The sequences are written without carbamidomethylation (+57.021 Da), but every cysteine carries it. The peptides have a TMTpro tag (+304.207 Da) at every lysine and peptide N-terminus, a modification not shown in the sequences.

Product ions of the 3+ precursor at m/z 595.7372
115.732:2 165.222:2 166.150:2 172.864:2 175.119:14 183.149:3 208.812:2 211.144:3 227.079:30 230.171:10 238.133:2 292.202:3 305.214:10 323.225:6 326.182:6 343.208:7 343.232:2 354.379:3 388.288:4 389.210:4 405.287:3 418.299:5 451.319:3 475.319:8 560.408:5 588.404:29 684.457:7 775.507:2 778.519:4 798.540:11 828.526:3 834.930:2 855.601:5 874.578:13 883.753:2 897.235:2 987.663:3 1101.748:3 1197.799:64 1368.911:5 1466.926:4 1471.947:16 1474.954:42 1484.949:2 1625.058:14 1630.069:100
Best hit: LGLPLIVKPAR
Estimated confidence: high
Alternatives: none
Elemental formula: C72[13C]14H151N17[15N]4O18
Theoretical neutral mass: 1784.1897 Da
Precursor mass error: +0.0 ppm
Bonds covered: 8 of 10
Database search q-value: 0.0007
Neutral mass: 1784.190 Da
Fragment matches:
- y1, 175.12
- cleaved tag, 305.21
- y3-NH3, 326.18
- y3, 343.21
- b1, 418.30
- b2, 475.32
- a3, 560.41
- b3, 588.40
- y10++, 684.46
- y4, 775.51
- b5, 798.54
- internal-PLIVK, 855.60
- y5, 874.58
- y6, 987.66
- y8, 1197.80

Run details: Proteolysis was carried out with trypsin. Tandem mass spectra were obtained on Orbitrap Exploris 480. Processing: isotope clusters collapsed and converted to charge 1; other peaks left as measured.